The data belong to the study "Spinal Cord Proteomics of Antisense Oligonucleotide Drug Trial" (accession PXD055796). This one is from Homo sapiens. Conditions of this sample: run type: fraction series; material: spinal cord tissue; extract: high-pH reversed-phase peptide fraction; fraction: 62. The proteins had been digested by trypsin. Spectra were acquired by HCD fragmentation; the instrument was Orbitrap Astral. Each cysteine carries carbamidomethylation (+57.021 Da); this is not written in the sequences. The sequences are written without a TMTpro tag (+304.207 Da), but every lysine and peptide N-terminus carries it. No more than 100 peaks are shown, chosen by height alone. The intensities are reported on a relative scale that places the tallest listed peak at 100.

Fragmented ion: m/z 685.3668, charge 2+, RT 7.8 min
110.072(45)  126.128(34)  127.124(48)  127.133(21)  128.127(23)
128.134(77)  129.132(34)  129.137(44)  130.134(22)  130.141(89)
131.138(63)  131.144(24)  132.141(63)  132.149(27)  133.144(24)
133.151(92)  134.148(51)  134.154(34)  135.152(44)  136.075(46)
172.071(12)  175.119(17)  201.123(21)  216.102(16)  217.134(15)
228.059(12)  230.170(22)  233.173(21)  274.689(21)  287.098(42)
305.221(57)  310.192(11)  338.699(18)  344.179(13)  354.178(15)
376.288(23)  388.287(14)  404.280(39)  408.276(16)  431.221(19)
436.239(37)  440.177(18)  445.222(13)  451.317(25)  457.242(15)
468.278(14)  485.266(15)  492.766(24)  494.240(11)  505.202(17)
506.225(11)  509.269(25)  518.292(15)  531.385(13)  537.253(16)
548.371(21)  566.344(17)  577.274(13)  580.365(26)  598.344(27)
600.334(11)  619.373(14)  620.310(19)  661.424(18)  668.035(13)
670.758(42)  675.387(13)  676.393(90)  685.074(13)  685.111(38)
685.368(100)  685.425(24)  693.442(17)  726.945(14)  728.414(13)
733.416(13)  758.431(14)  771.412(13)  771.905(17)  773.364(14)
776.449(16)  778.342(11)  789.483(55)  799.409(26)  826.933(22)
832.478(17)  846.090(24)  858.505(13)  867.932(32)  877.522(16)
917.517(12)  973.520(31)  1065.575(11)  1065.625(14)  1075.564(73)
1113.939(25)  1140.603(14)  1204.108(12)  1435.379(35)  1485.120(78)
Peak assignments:
- b1 +V, 404.280
- b3 +SQ, 619.373
- b4 +G, 676.393
- b5 +L, 789.483
- b8 +NGD, 1075.564
- a1, 376.288
- precursor 2+, 685.368
- imm Y, 136.075
- reporter ion, 126.128
- reporter ion, 127.124
- reporter ion, 127.133
- reporter ion, 128.127
- reporter ion, 128.134
- reporter ion, 129.132
- reporter ion, 129.137
- reporter ion, 130.134
- reporter ion, 130.141
- reporter ion, 131.138
- reporter ion, 131.144
- reporter ion, 132.141
- reporter ion, 132.149
- reporter ion, 133.144
- reporter ion, 133.151
- reporter ion, 134.148
- reporter ion, 134.154
- reporter ion, 135.152
Call: VSQGLNGDLY, 98%
Molecular formula: C54[13C]7H97N13[15N]2O20
Explained intensity: 46%
Backbone bonds with an ion: 5 of 9
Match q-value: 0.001
Taxon: Homo sapiens
Termini: one end was not made by the enzyme
Stretches of unproven order: S2-Q3, N6-D8, L9-Y10